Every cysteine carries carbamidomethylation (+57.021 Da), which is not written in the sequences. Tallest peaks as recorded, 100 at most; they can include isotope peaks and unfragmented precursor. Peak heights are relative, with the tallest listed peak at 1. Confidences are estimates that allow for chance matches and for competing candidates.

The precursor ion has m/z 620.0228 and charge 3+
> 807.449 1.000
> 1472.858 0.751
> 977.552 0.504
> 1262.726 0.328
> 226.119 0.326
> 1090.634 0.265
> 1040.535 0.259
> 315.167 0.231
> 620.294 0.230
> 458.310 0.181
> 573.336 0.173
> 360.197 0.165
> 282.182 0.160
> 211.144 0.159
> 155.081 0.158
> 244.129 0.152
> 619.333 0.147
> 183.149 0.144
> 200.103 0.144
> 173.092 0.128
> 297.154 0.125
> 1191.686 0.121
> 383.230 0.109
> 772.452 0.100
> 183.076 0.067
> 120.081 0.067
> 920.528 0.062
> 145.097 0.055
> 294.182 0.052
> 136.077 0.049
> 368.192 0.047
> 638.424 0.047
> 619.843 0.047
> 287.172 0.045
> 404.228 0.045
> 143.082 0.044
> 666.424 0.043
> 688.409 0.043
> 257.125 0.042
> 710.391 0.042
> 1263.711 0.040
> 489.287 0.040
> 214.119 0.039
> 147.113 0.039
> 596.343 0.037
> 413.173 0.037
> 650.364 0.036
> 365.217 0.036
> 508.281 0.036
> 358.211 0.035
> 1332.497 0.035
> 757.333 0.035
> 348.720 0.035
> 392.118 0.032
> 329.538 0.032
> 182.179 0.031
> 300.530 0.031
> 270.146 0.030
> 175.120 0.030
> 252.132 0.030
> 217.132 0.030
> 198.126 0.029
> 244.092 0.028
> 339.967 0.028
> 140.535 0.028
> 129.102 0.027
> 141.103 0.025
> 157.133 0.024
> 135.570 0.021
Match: ATAAAPLATLGLPHN[Deamidated]AVLR - 99%
Molecular formula: C83H140N24O24; Intensity explained: 72%; Taxon: Trichoplusia ni
Fragment ions: 143.082 (int AA), 145.097 (a2), 155.081 (b2-H2O), 173.092 (b2), 175.120 (y1), 183.149 (int PL-CO), 211.144 (int PL), 214.119 (int AAA), 226.119 (b3-H2O), 244.129 (b3), 282.182 (int APL), 287.172 (y5²⁺), 297.154 (b4-H2O), 315.167 (b4), 368.192 (b5-H2O), 383.230 (int PLAT), 404.228 (y7²⁺), 458.310 (y4), 489.287 (y9²⁺), 573.336 (y5), 596.343 (b7), 688.409 (y13²⁺), 710.391 (y6), 772.452 (y15²⁺), 807.449 (y7), 920.528 (y8), 977.552 (y9), 1090.634 (y10), 1191.686 (y11), 1262.726 (y12), 1472.858 (y14)

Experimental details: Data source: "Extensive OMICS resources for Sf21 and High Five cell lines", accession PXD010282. Organisms in this study: Spodoptera frugiperda and Trichoplusia ni. The sample: strain: High Five; material: cells; extract: tryptic peptides, high pH reversed-phase prefractionated; method: MaxQuant Andromeda peak list, HCD FTMS. Digestion was done with trypsin. Fragments with a clear isotope pattern were recalculated as singly charged ions.